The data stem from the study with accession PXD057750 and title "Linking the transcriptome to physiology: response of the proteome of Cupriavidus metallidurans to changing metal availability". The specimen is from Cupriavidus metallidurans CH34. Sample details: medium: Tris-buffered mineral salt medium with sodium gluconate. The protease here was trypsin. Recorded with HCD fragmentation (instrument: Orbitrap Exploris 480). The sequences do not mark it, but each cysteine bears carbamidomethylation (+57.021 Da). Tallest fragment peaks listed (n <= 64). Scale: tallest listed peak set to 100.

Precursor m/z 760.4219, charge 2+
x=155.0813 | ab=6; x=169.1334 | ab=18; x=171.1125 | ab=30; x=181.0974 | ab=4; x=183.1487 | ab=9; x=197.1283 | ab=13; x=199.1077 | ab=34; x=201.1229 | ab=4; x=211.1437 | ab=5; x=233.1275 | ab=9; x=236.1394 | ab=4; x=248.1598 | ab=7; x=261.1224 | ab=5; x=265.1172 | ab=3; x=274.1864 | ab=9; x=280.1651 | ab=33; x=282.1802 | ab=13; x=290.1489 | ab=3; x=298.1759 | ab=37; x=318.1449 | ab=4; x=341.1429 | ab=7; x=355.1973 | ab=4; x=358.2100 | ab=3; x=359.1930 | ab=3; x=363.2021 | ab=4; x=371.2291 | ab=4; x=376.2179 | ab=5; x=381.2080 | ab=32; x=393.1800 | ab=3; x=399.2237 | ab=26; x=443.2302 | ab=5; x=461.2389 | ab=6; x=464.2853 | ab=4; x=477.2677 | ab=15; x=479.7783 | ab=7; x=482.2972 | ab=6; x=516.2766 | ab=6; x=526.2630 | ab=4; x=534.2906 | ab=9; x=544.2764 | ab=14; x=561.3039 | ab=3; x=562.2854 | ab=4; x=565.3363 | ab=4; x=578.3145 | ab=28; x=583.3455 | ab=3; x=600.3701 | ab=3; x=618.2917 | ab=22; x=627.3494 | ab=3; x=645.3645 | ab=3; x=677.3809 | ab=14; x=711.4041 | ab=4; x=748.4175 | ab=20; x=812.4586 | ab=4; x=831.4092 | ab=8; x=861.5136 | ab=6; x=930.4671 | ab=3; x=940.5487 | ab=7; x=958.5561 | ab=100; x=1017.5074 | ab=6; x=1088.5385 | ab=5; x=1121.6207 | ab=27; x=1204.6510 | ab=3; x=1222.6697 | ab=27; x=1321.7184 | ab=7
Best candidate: TPVTYPIAVTTQTK (confidence 99%)
Elemental formula: C69H114N16O22
Precursor mass error: -0.1 ppm
Bond coverage: 11 of 13
Residues the ladder does not order: T1-P2, T13-K14
Identified fragments: y9 = 958.5561, b3 = 298.1759, b2 = 199.1077, b3-H2O = 280.1651, b4-H2O = 381.2080, a2 = 171.1125, y5 = 578.3145, y10 = 1121.6207, y11 = 1222.6697, b4 = 399.2237, y7 = 748.4175, internal PV-CO = 169.1334, y4 = 477.2677, b5-H2O = 544.2764, y6 = 677.3809, internal PV = 197.1283, internal PIA = 282.1802, internal YP-CO = 233.1275, internal PI-CO = 183.1487, a5 = 534.2906, y12 = 1321.7184, y2 = 248.1598, y9-H2O = 940.5487, y9^2 = 479.7783, internal PVTY = 461.2389, y8 = 861.5136, internal PIAVT = 482.2972, internal PI = 211.1437, internal YP = 261.1224, y3 = 376.2179, b5 = 562.2854, a4 = 371.2291, internal VT = 201.1229, b2-H2O = 181.0974, y3-NH3 = 359.1930, y3-H2O = 358.2100, internal PIAVTT = 583.3455, internal TY = 265.1172, y11-H2O = 1204.6510